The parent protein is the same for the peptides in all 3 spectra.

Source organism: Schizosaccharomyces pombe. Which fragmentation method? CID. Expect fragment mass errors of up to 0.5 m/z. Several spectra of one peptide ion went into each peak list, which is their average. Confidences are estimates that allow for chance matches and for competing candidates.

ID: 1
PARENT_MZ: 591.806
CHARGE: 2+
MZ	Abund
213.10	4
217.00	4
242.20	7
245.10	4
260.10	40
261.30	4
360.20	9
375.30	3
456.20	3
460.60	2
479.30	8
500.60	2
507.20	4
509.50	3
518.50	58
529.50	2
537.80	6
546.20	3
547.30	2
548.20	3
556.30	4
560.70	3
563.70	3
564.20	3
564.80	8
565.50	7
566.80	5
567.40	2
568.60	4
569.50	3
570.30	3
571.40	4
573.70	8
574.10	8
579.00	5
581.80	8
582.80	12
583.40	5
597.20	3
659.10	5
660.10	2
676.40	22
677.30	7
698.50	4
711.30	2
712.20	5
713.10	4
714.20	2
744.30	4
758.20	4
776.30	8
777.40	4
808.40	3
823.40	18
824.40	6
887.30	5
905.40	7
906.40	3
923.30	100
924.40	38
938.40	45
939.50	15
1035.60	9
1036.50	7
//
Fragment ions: y2+ +IK 260.10, y3+ +D 375.30, y6+ +STL 676.40, y7+ +F 823.40, y8+ +D 938.40, y9+ +P 1035.60, y9++ 518.50, b2+ +FP 245.10, b3+ +D 360.20, b4+ +F 507.20, b7+ +STL 808.40, b8+ +D 923.30, y2-H2O+ 242.20, y5-H2O+ 571.40, b8-H2O+ 905.40, a4+ 479.30, precursor-H2O++ 582.80, y7+ iso1 824.40, b8-H2O+ iso1 906.40, b8+ iso1 924.40, y8+ iso1 939.50
Leading candidate: FPDFSTLDIK
Confidence: secure, 99%

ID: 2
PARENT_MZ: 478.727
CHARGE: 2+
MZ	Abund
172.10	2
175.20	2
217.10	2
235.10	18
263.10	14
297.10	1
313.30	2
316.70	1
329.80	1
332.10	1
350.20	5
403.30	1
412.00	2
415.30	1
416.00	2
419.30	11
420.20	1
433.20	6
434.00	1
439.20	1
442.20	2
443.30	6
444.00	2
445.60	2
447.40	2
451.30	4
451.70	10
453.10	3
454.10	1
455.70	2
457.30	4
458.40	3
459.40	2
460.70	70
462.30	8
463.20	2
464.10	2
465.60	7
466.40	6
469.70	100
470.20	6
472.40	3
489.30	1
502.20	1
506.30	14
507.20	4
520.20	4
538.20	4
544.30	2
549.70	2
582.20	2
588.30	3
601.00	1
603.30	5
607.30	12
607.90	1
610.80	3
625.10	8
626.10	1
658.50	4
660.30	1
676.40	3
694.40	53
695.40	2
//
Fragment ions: y3+ +PFR 419.30, y4+ +S 506.30, y5+ +T 607.30, y6+ +S 694.40, b2+ +DF 263.10, b3+ +S 350.20, b4+ +T 451.30, b5+ +S 538.20, y6-H2O+ 676.40, b4-H2O+ 433.20, b5-H2O+ 520.20, a2+ 235.10, precursor-H2O++ 469.70, y3+ iso1 420.20, y4+ iso1 507.20, y6+ iso1 695.40
Leading candidate: DFSTSPFR
Confidence: secure, 99%

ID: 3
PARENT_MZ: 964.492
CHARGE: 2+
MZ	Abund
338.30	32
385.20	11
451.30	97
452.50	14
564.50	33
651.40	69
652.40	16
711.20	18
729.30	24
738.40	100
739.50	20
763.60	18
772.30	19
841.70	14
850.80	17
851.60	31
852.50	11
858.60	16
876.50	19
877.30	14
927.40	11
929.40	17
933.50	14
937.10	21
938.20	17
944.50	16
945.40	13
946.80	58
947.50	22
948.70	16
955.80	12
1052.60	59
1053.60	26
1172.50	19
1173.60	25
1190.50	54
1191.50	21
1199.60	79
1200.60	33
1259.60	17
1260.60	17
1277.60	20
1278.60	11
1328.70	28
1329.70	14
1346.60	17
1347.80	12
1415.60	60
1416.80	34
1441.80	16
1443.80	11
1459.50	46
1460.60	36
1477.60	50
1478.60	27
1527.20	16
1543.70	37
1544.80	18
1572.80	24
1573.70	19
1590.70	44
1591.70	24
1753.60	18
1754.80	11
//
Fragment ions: y2+ +YR 338.30, y3+ +I 451.30, y4+ +I 564.50, y5+ +S 651.40, y6+ +S 738.40, y7+ +L 851.60, y9+ +SN 1052.60, y10+ +F 1199.60, y11+ +E 1328.70, y12+ +S 1415.60, y13+ +Q 1543.70, y13++ 772.30, b4+ 385.20, b7+ +QSE 729.30, b8+ +F 876.50, b11+ +SNL 1190.50, b12+ +S 1277.60, b14+ +SI 1477.60, b15+ +I 1590.70, y8-H2O+ 947.50, y13-H2O++ 763.60, b7-H2O+ 711.20, b11-H2O+ 1172.50, b11-NH3+ 1173.60, b12-H2O+ 1259.60, b13-H2O+ 1346.60, b15-H2O+ 1572.80, precursor-H2O++ 955.80, y5+ iso1 652.40, y6+ iso1 739.50, y7+ iso1 852.50, y9+ iso1 1053.60, b11+ iso1 1191.50, y10+ iso1 1200.60, b12+ iso1 1278.60, y11+ iso1 1329.70, b14+ iso1 1478.60, y13+ iso1 1544.80, b15-H2O+ iso1 1573.70, b15+ iso1 1591.70
Leading candidate: DLGVQSEFSNLSSIIYR
Confidence: secure, 99%

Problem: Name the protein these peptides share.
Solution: Cullin-associated NEDD8-dissociated protein 1 (knd1, Q9P3A8).

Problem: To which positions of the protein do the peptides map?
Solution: DLGVQSEFSNLSSIIYR (477-493), FPDFSTLDIK (494-503), DFSTSPFR (940-947).

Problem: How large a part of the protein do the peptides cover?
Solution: The coverage comes to 35 of 1220 residues, or 3%.